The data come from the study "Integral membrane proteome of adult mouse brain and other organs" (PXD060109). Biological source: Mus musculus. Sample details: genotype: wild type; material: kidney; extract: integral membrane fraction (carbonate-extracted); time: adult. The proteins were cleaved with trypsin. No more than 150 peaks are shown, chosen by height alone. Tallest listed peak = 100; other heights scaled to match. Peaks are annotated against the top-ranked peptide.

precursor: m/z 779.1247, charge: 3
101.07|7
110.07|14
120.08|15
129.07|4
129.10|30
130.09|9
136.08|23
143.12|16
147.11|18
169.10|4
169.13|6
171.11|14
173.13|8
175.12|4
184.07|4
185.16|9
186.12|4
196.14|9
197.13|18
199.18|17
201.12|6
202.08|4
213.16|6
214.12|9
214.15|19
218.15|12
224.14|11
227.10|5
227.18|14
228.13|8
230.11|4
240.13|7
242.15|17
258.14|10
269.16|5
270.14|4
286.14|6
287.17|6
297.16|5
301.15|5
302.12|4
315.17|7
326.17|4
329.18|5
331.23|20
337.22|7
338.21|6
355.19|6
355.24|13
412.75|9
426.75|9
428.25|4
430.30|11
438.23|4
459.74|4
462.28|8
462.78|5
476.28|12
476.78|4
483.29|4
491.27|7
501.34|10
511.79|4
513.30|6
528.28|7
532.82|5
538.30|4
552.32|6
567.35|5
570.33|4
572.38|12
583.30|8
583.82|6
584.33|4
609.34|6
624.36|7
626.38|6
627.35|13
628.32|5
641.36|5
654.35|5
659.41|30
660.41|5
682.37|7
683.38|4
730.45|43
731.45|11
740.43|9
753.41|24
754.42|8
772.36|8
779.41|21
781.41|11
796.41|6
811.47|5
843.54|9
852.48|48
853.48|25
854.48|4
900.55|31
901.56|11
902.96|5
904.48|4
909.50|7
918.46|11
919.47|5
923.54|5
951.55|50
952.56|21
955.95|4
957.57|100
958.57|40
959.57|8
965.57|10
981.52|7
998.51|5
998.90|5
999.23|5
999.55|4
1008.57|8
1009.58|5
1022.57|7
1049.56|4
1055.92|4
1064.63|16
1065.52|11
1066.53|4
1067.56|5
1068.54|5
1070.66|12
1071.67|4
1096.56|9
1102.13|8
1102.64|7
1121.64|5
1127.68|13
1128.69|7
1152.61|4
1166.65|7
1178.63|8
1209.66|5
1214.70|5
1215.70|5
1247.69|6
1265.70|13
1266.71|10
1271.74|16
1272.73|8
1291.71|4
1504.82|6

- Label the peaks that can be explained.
  957.57	y11
951.55	b9
852.48	b8
730.45	y8
958.57	y11 iso1
900.55	y10
659.41	y7
129.10	y1-H2O
853.48	b8 iso1
753.41	b7
952.56	b9 iso1
331.23	y3
197.13	b2
147.11	y1
242.15	internal GLA
143.12	internal AV-CO
1271.74	y15
1064.63	b10
171.11	internal AV
1265.70	b13
1127.68	y13
476.28	b9++
218.15	y2
572.38	y6
1070.66	y12
731.45	y8 iso1
430.30	y4
901.56	y10 iso1
258.14	internal EK
1266.71	b13 iso1
501.34	y5
426.75	b8++
185.16	internal VI-CO
130.09	y1-NH3
228.13	internal GIG
754.42	b7 iso1
1128.69	y13 iso1
682.37	b6
240.13	internal EK-H2O
315.17	internal IGSG
909.50	b20-NH3++
624.36	b13-H2O++
1247.69	b13-H2O
213.16	internal VI
201.12	y2-NH3
552.32	b11-H2O++
286.14	internal DAV
355.19	internal PEK
169.13	a2
329.18	internal GLAS
660.41	y7 iso1
567.35	b5
227.10	internal PE
1214.70	y14
1121.64	b11
1215.70	y14 iso1
654.35	internal PEKLDA
301.15	internal ASAA
532.82	b10++
326.17	b3
184.07	internal GSG-H2O
476.78	b9++ iso1
202.08	internal GSG
230.11	internal ASA
428.25	internal KLDA
854.48	b8 iso2

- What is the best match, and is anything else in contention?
  * VPEKLDAVVIGSGIGGLASAAVLAK - 0.99

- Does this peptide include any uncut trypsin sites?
  1: after K4.